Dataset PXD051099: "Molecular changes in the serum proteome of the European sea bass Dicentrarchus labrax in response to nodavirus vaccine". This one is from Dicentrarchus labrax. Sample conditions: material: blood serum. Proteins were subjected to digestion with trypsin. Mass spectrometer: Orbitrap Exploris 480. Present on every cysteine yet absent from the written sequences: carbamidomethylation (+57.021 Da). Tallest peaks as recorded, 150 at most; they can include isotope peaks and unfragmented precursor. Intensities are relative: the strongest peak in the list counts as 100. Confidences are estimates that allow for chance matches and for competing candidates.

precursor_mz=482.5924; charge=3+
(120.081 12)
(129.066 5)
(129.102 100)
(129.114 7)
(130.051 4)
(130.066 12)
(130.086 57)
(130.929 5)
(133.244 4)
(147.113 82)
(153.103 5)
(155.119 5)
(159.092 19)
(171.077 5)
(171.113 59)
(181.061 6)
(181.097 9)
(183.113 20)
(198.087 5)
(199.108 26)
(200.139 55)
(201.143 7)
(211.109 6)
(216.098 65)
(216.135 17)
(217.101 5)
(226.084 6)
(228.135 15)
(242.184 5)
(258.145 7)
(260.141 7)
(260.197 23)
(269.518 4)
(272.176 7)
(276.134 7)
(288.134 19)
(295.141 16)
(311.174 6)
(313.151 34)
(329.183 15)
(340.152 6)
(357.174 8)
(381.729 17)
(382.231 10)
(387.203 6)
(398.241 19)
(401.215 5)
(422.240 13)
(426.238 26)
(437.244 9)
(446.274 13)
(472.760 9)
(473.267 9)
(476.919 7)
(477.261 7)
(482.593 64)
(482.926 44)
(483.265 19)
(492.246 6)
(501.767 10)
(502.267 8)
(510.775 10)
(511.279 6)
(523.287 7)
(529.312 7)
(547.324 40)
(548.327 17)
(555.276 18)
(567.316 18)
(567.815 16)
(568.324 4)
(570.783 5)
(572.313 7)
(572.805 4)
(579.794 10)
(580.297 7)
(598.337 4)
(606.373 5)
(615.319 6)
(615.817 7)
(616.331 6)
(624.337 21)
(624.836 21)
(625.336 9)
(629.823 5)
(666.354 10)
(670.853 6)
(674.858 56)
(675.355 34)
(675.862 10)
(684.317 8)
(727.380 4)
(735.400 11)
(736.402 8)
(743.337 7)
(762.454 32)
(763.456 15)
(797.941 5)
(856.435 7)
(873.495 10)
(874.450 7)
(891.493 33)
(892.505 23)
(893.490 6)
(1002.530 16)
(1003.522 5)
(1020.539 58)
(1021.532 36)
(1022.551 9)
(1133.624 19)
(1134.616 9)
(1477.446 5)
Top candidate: PTNIEESKTWLK (confidence 0.99)
Formula: C65H104N16O21
Theoretical neutral mass: 1444.7562 Da
Mass error: -0.6 ppm
Matched intensity: 78%
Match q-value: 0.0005
Neutral mass: 1444.755 Da
Specificity: one end was not made by the enzyme
Assignments: y1-H2O at 129.102 | y1-NH3 at 130.086 | y1 at 147.113 | W immonium at 159.092 | a2 at 171.113 | b2-H2O at 181.097 | internal TN-H2O at 198.087 | b2 at 199.108 | internal NI-CO at 200.139 | internal NI-CO 13C at 201.143 | internal TN at 216.098 | internal SK at 216.135 | internal TN 13C at 217.101 | internal NI at 228.135 | y2-H2O at 242.184 | internal TW-CO at 260.141 | y2 at 260.197 | internal TW at 288.134 | b3-H2O at 295.141 | internal TNI-H2O at 311.174 | b3 at 313.151 | internal TNI at 329.183 | internal NIE at 357.174 | y6++ at 381.729 | y6++ 13C at 382.231 | a4 at 398.241 | b4 at 426.238 | y7-H2O++ at 437.244 | y3 at 446.274 | precursor-NH3+++ at 476.919 | precursor+++ at 482.593 | precursor+++ 13C at 482.926 | precursor+++ 13C2 at 483.265 | b9-NH3++ at 492.246 | y8-H2O++ at 501.767 | y8-H2O++ 13C at 502.267 | y8++ at 510.775 | y8++ 13C at 511.279 | y4-H2O at 529.312 | y4 at 547.324 | y4 13C at 548.327 | b5 at 555.276 | y9++ at 567.316 | y9++ 13C at 567.815 | y10-NH3++ at 615.817 | y10++ at 624.337 | y10++ 13C at 624.836 | y10++ 13C2 at 625.336 | y11-NH3++ at 666.354 | y11++ at 674.858 | y11++ 13C at 675.355 | y11++ 13C2 at 675.862 | b6 at 684.317 | y6 at 762.454 | y6 13C at 763.456 | y7-H2O at 873.495 | y7 at 891.493 | y8-H2O at 1002.530 | y8 at 1020.539 | y9 at 1133.624